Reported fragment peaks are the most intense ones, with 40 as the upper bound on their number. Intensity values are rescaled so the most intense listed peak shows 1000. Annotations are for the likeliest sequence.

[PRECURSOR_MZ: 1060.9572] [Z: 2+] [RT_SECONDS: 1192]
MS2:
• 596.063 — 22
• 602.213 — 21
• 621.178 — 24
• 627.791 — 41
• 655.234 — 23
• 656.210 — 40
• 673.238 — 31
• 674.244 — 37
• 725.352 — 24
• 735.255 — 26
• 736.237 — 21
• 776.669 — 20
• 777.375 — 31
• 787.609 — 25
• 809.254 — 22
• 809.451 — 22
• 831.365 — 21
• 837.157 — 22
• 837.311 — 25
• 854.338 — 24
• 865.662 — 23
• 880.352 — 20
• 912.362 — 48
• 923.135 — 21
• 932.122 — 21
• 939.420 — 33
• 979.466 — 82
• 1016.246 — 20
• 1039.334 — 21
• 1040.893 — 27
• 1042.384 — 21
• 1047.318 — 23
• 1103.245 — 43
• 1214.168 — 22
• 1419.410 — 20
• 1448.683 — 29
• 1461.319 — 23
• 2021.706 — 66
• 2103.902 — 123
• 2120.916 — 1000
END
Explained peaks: 602.213 b5+; 655.234 b6-H2O+; 656.210 b6-NH3+; 673.238 b6+; 777.375 y8+; 912.362 b9+; 939.420 y19++; 979.466 y10+; 1448.683 y15+; 2120.916 parent+
Likeliest peptide: ENNEDAPAATETTNDTSAAAK (very likely)
Cleavages seen: 6 of 20
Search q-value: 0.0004
Neutral mass: 2119.900 Da
Residues whose order the peaks leave open: E1-N2, N3-D5, P7-A9, T10-E11, N14-K21

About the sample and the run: Digestion enzyme: trypsin. Measurements were performed with timsTOF Pro as the instrument.